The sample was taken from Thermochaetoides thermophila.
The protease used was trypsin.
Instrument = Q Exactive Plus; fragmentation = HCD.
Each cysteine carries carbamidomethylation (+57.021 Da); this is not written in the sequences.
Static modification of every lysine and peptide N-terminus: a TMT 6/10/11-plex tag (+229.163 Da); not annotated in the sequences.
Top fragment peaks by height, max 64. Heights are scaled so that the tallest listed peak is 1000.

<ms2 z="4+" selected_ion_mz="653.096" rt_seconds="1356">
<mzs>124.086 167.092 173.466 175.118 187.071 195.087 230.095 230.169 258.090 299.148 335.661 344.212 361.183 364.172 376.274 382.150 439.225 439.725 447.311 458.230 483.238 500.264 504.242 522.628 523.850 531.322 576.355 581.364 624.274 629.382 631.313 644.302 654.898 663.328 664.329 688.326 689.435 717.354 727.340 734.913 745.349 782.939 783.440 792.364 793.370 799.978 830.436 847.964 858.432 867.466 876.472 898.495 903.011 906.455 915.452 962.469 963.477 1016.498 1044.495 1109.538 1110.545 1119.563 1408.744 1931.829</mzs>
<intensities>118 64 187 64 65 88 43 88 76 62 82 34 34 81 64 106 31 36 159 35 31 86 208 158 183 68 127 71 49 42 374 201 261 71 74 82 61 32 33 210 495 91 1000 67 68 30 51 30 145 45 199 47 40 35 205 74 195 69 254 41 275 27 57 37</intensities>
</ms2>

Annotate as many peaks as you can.
* 376.274 = y1
* 447.311 = y2
* 576.355 = y3
* 689.435 = y4
* 523.850 = y5^2+
* 581.364 = y6^2+
* 654.898 = y7^2+
* 734.913 = y8^2+
* 783.440 = y9^2+
* 522.628 = y9^3+
* 847.964 = y10^2+
* 876.472 = y11^2+
* 344.212 = b1
* 504.242 = b2
* 688.326 = b4
* 745.349 = b5
* 858.432 = b6
* 915.452 = b7
* 1044.495 = b8
* 867.466 = y11-18^2+
* 727.340 = b5-18
* 717.354 = a5
* 830.436 = a6
* 1016.498 = a8
* 187.071 = internal-GE
* 230.095 = internal-CP-28
* 258.090 = internal-CP
* 230.169 = whole tag

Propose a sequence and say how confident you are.
NCPSGLGEPCFDKLEAK (0.99)

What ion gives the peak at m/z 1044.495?
m/z 1044.495, ion b8, the first 8 residues (NCPSGLGE), charge 1+.

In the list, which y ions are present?
y1, y2, y3, y4, y5, y6, y7, y8, y9, y10 and y11.

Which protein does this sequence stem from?
Chorismate synthase (CTHT_0015480, G0S202, Chaetomium thermophilum), residues 234 to 250.